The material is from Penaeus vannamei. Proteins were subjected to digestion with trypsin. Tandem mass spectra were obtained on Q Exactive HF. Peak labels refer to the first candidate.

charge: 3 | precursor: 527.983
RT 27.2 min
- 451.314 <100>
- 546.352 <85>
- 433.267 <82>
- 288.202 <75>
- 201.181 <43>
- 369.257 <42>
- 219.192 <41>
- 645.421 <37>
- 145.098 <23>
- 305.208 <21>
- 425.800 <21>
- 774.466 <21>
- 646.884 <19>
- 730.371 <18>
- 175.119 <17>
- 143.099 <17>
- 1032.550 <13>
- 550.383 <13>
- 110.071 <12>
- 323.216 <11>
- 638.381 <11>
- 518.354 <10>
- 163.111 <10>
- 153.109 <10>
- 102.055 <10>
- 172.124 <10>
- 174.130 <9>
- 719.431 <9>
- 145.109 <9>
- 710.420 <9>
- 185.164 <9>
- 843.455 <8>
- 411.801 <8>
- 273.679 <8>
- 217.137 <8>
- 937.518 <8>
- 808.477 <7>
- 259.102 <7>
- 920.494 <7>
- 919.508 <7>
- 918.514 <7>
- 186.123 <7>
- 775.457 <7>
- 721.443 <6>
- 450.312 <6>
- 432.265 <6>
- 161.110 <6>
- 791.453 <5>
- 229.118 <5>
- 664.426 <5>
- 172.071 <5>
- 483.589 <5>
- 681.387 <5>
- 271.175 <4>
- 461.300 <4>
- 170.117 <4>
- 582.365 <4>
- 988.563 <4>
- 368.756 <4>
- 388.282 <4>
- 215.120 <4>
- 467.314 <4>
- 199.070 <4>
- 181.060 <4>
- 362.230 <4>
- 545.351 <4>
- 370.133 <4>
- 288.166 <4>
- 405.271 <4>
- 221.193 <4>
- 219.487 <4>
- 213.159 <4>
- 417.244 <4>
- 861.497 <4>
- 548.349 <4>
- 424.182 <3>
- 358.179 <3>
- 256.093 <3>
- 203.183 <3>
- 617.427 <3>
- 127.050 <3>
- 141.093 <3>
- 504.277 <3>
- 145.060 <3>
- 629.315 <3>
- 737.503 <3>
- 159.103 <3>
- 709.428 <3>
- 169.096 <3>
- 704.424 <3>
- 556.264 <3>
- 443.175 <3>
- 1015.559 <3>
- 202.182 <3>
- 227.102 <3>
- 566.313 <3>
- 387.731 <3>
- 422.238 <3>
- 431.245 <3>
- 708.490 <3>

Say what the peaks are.
451.314 y1 | 546.352 b2 | 433.267 b1 | 645.421 b3 | 305.208 cleaved tag | 774.466 b4 | 1032.550 b7 | 550.383 y2 | 518.354 a2 | 102.055 Imm-E | 937.518 y6 | 808.477 y5 | 259.102 internal-SGN | 920.494 y6-17 | 919.508 y6-18 | 918.514 b6 | 721.443 y4 | 791.453 y5-17 | 664.426 y3 | 405.271 a1 | 861.497 b5 | 617.427 a3 | 704.424 y4-17

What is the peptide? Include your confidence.
[iTRAQ8plex]-QLVESGNVK[iTRAQ8plex] - firm

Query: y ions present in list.
y1, y2, y3, y4, y5 and y6.

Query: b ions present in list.
b1, b2, b3, b4, b5, b6 and b7.

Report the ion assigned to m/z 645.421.
The peak at m/z 645.421 is b3: the first 3 residues (QLV), charge 1+.

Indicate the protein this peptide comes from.
Profilin (C7M84_023602, A0A423U3D0), residues 63 to 71; the same sequence is also encoded elsewhere (other genes: 1).